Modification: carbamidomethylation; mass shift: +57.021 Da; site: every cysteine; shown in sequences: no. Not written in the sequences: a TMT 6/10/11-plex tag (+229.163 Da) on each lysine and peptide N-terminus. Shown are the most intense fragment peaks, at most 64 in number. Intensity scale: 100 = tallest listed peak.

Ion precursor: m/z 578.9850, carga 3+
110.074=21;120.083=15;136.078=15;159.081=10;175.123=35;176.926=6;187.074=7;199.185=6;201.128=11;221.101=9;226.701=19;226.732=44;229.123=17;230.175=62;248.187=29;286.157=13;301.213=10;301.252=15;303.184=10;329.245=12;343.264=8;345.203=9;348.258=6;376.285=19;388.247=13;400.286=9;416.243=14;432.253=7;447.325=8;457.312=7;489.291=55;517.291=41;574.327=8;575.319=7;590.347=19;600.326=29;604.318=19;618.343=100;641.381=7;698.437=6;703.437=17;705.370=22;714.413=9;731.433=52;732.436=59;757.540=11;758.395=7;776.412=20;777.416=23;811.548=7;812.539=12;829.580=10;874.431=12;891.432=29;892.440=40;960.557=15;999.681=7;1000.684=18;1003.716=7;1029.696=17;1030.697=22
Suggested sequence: ASETLLDATDSVQR, firm
Mods: only the fixed ones | Chemical formula: C69[13C]4H124N19[15N]O28 | Explained intensity: 47% | Observed mass: 1733.933 Da
Assigned peaks: 175.123: y(1), 303.184: y(2), 489.291: y(4), 604.318: y(5), 705.370: y(6), 776.412: y(7), 891.432: y(8), 301.213: b(1), 388.247: b(2), 517.291: b(3), 618.343: b(4), 731.433: b(5), 286.157: y(2)-NH3, 758.395: y(7)-H2O, 600.326: b(4)-H2O, 590.347: a(4), 703.437: a(5), 230.175: cleaved tag

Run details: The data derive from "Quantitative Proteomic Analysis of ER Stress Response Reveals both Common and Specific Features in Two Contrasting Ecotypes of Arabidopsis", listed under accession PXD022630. The sample comes from Arabidopsis thaliana. Experimental condition: material: whole seedlings. Proteins were proteolysed with trypsin. Mass spectrometer Q Exactive, fragmentation HCD.